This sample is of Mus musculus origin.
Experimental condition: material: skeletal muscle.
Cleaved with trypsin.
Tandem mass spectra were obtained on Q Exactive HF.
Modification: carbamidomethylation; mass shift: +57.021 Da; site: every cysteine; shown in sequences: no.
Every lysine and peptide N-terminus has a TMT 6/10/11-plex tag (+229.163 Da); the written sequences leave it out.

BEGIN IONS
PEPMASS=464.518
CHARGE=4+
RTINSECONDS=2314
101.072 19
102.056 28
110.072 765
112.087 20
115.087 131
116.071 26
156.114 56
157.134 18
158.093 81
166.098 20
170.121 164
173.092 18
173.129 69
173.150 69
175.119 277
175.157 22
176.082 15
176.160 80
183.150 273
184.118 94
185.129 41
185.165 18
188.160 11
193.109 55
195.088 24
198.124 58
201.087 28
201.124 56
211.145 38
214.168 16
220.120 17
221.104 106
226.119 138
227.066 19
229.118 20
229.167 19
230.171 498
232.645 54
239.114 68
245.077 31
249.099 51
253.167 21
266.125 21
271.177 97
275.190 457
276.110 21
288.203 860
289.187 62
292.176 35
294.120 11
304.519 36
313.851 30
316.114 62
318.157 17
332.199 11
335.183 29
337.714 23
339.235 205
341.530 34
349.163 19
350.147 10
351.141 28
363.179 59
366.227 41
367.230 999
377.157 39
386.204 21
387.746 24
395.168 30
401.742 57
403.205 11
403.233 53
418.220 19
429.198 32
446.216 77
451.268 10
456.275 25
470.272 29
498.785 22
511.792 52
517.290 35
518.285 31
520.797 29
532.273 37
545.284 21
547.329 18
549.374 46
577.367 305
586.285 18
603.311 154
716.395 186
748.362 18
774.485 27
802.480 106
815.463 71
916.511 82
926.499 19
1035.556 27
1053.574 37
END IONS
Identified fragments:
y1 175.12
y2 288.20
y3 403.23
y4 532.27
y5 603.31
y6 716.40
y7 815.46
y8 916.51
y9 1053.57
b1 367.23
b1(2+) 184.12
b2(2+) 232.65
b3 577.37
b3(2+) 289.19
b4(2+) 337.71
b5 802.48
b5(2+) 401.74
b6(2+) 470.27
b6(3+) 313.85
b7(2+) 520.80
y1-NH3 158.09
y2-NH3 271.18
y3-NH3 386.20
y5-NH3 586.29
y9-H2O 1035.56
y9-H2O(2+) 518.29
b7-H2O(2+) 511.79
a1 339.24
a3 549.37
a5 774.49
internal-LA-CO 157.13
internal-AE-CO 173.09
internal-TV-CO 173.13
internal-PL-CO 183.15
internal-LA 185.13
internal-PQ-CO 198.12
internal-AE 201.09
internal-TV 201.12
internal-PL 211.15
internal-HT-H2O 221.10
internal-PQ 226.12
internal-ED-H2O 227.07
internal-DL 229.12
internal-HT 239.11
internal-ED 245.08
internal-QH 266.13
internal-AED 316.11
internal-PQH 363.18
internal-LAED 429.20
internal-HTVL 451.27
imm(Q) 101.07
imm(E) 102.06
imm(H) 110.07
imm(R-NH3) 112.09
intact tag 230.17
ID: HPLPQHTVLAEDLR - very high, 99%
Molecular formula: C80[13C]4H136N23[15N]O23; Calculated mass: 1854.0315 Da; Explained intensity: 78%; Stretches of unproven order: none